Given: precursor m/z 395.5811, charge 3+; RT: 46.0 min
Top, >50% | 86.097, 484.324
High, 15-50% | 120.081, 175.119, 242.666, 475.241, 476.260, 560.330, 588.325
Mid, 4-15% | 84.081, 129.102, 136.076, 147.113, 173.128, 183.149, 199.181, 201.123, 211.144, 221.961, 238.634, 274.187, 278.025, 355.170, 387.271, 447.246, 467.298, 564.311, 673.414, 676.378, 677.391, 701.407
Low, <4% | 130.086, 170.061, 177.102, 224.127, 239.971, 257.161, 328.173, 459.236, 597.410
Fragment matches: 86.097 is imm L/I, 120.081 is imm F, 175.119 is y1, 183.149 is internal LP-CO, 211.144 is internal LP, 242.666 is y4(2+), 257.161 is y2-NH3, 274.187 is y2, 328.173 is b3, 387.271 is y3, 447.246 is a4, 467.298 is y4-NH3, 475.241 is b4, 484.324 is y4, 560.330 is a5, 588.325 is b5, 597.410 is y5, 673.414 is a6, 701.407 is b6
Candidate: RNGFLLPLVR - high, 99%
Modified residues: none | Formula: C55H93N17O12 | Bond coverage: 7 of 9 | Protein match: Eosinophil peroxidase (EPX, P11678) | Taxon: Homo sapiens | Residues whose order the peaks leave open: R1-G3

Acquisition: Digestion was done with trypsin.